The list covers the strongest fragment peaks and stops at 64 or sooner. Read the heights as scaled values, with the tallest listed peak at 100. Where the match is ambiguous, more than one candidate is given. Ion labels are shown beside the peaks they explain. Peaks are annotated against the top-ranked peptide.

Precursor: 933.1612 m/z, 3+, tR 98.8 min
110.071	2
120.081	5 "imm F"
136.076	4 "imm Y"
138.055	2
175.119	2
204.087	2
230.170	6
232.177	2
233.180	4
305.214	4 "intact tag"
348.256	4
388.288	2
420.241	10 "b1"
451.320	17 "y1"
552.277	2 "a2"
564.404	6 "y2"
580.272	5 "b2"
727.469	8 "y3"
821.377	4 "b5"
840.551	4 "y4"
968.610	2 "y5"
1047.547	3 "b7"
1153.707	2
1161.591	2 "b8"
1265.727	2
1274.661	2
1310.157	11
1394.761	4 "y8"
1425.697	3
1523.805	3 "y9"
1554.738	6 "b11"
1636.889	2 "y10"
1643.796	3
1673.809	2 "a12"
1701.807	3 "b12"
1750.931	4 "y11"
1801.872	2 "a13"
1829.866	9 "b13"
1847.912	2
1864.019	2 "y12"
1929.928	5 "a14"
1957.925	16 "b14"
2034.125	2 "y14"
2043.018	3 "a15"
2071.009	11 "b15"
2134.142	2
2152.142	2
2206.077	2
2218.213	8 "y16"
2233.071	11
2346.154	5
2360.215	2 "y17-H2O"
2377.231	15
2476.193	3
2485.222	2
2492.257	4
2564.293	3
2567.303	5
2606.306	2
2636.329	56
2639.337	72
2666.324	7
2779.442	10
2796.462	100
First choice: (tmtpro)-DC(cam)PSGILNLEEFQQLYIK(tmtpro) + a sodium ion in place of a proton (+21.982 Da) (site open) (prob. 90%)
Precursor neutral mass: 2796.462 Da

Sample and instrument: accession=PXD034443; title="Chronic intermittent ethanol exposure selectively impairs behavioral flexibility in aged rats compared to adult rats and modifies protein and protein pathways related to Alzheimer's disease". The sample comes from Rattus norvegicus. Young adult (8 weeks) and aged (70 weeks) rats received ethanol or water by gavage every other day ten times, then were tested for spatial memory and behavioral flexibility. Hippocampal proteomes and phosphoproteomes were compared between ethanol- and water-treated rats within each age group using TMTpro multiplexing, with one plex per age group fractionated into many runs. Experimental condition: material: hippocampus; time: aged (70 weeks old at start); tmt mix: ethanol gavage and water gavage rats; fraction: 17. For digestion, trypsin was used. Instrument of acquisition: Q Exactive HF.